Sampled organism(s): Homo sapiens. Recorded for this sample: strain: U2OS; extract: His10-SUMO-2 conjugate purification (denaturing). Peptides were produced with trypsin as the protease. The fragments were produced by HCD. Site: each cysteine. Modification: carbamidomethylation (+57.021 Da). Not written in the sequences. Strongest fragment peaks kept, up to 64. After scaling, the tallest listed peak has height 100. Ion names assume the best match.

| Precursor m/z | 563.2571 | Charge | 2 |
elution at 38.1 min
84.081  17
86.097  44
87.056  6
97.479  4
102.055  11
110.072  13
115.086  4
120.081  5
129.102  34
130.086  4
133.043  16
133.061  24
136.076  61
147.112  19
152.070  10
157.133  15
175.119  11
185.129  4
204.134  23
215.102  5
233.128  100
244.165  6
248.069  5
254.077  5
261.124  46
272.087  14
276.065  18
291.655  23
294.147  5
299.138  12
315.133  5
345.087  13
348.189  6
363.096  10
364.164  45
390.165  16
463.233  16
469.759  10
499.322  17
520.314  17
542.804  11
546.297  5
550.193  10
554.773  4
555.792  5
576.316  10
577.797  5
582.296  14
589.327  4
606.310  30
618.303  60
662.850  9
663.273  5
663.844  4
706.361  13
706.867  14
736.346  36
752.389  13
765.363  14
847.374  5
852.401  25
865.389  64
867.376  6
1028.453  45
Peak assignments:
* 84.08 = K-NH3 immonium
* 86.10 = L/I immonium
* 102.06 = E immonium
* 129.10 = y1-H2O
* 130.09 = y1-NH3
* 133.04 = C(cam) immonium
* 136.08 = Y immonium
* 147.11 = y1
* 204.13 = y2
* 233.13 = a2
* 261.12 = b2
* 364.16 = y3
* 390.17 = b3
* 463.23 = y4
* 550.19 = b4
* 576.32 = y5
* 663.27 = b5
* 736.35 = y6
* 847.37 = y7-H2O
* 865.39 = y7
* 1028.45 = y8
Sequences that fit:
1) PYECLVCGK, 99%
PTMs: only the fixed ones | Elemental formula: C48H76N12O15S2 | Mass error: +0.2 ppm | Share of listed intensity explained: 55% | Residues the ladder does not order: none